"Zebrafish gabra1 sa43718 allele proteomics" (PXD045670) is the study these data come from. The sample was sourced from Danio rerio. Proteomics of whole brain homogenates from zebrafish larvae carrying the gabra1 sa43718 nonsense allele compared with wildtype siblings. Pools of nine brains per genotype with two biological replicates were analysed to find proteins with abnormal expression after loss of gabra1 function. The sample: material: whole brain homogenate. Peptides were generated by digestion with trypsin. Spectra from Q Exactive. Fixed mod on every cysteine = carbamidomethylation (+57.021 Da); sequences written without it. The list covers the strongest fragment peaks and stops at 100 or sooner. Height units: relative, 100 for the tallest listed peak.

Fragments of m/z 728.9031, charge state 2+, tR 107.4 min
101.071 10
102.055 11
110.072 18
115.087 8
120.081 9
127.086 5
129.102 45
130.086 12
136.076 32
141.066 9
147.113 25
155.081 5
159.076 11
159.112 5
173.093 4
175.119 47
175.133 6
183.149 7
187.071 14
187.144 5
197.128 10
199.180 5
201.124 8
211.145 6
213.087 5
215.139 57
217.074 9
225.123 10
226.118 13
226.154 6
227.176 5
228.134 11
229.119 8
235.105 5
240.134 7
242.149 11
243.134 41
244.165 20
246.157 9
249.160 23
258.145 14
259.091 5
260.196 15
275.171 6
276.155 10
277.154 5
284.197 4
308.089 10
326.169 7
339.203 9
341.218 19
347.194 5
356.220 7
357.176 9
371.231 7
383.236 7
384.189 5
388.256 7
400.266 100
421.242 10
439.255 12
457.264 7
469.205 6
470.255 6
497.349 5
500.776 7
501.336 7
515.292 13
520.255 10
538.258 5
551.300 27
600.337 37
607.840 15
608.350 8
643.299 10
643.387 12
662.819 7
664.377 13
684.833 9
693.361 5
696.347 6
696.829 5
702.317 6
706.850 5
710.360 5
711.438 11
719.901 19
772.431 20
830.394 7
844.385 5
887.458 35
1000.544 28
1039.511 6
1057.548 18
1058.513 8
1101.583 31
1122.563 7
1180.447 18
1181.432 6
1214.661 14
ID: ELLTLDEKDPKR, confident, 99%
Modifications: none; Molecular formula: C63H109N17O22; Share of listed intensity explained: 47%; Backbone bonds with an ion: 10 of 11; Protein match: Small ribosomal subunit protein uS4 (rps9, Q6P5M3); Observed mass: 1455.792 Da; Order not fixed by the main ion series: P10-K11
Marked peaks: a1 = 102.055 | y1 = 175.119 | int(LL-28) = 199.180 | int(LD-28) = 201.124 | int(DP) = 213.087 | a2 = 215.139 | b2-18 = 225.123 | int(PK) = 226.154 | int(LL) = 227.176 | int(LD) = 229.119 | int(EK-18) = 240.134 | b2 = 243.134 | int(EK) = 258.145 | b3 = 356.220 | y3-17 = 383.236 | y3 = 400.266 | b4-18 = 439.255 | b4 = 457.264 | y8^2 = 500.776 | y4 = 515.292 | y9^2 = 551.300 | y10^2 = 607.840 | y5 = 643.387 | y11^2 = 664.377 | p-18^2 = 719.901 | y6 = 772.431 | y7 = 887.458 | y8 = 1000.544 | b9-18 = 1039.511 | b9 = 1057.548 | y9 = 1101.583 | y10 = 1214.661